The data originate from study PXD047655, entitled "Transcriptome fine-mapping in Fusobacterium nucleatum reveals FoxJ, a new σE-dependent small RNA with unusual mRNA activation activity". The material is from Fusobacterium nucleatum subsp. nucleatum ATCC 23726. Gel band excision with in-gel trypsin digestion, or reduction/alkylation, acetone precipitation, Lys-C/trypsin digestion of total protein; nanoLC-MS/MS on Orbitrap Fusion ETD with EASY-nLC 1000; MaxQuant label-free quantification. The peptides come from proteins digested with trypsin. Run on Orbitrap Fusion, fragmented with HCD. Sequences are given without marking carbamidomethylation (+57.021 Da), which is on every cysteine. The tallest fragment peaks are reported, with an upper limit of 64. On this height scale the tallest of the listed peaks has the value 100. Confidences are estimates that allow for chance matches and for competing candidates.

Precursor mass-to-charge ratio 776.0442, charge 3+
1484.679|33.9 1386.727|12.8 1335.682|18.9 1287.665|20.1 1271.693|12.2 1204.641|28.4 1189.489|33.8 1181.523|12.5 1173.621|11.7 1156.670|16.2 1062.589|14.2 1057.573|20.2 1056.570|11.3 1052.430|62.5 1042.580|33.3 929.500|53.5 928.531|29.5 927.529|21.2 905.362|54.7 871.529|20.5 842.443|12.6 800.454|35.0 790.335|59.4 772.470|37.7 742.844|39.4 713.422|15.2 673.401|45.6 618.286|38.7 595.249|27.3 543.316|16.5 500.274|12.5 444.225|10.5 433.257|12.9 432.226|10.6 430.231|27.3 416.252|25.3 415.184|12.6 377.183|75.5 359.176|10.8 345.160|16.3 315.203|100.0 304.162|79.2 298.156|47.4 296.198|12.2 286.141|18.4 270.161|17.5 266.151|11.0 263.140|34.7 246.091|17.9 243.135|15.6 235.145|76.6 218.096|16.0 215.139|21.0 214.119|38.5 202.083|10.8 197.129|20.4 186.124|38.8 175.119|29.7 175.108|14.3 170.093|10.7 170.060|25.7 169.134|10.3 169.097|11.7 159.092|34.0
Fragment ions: y1 175.119 | y2 304.162 | y5 618.286 | y7 790.335 | y8 905.362 | y9 1052.430 | y10 1189.489 | y10 2+ 595.249 | y13 1484.679 | y13 2+ 742.844 | b3 444.225 | b7 842.443 | b2-NH3 298.156 | internal DLG 286.141 | internal PVV 296.198 | internal EDLG 415.184 | internal PVVH 433.257 | W immonium 159.092
Sequences that fit:
1) WKEDLGIPVVHFDGDQADER | 0.90
PTMs: none
Backbone bonds with an ion: 9 of 19
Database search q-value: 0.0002
Protein: R-phenyllactate dehydratase, medium subunit (fldB, D5RC20)
Protein's organism: Fusobacterium nucleatum
Probable second peptide in the scan: YVNMIESGIIDPAK [z=2] - b2 263.140 | y3 315.203 | b3 377.183 | y4 430.231 | y5 543.316 | y7 713.422 | y8 800.454 | y9 929.500 | y10 1042.580 | y11 1173.621 | y12 1287.665 | y13 1386.727